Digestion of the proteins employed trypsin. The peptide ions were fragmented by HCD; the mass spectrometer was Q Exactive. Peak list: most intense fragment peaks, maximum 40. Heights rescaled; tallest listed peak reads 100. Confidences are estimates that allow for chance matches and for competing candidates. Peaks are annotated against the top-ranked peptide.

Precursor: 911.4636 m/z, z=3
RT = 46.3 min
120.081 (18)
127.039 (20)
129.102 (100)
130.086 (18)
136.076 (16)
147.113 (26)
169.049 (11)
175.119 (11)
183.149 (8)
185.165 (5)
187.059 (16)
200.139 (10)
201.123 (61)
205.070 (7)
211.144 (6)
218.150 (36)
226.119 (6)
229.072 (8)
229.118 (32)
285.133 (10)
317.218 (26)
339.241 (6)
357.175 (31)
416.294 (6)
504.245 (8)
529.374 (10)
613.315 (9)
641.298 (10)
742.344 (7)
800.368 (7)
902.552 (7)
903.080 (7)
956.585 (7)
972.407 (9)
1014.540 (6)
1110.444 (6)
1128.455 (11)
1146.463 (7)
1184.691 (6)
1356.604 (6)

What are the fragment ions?
y1 147.11, y2 218.15, y3 317.22, y5 529.37, b2 229.12, b3 357.18, b4 504.25, b5 641.30, b6 742.34, b8 972.41, b10 1146.46, b12 1356.60, b14 2+ 800.37, y1-H2O 129.10, y1-NH3 130.09, y2-H2O 200.14, y11-CH4SO 1184.69, b10-H2O 1128.46, a2 201.12, internal PL-CO 183.15, internal PL 211.14, internal FH 285.13, internal PLK 339.24, imm(F) 120.08

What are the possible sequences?
DIQFHTDDSSPLKDIM(+15.99)TKDLVVAK
Chance of being right: 99%
Other contenders: nothing close

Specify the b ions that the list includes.
b2, b3, b4, b5, b6, b8, b10, b12 and b14.

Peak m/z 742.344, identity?
m/z: 742.344 | Ion: b6 | Description: the first 6 residues (DIQFHT), charge 1+

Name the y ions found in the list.
y1, y2, y3 and y5.

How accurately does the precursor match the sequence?
theoretical_mz=911.4652; error=-1.8 ppm.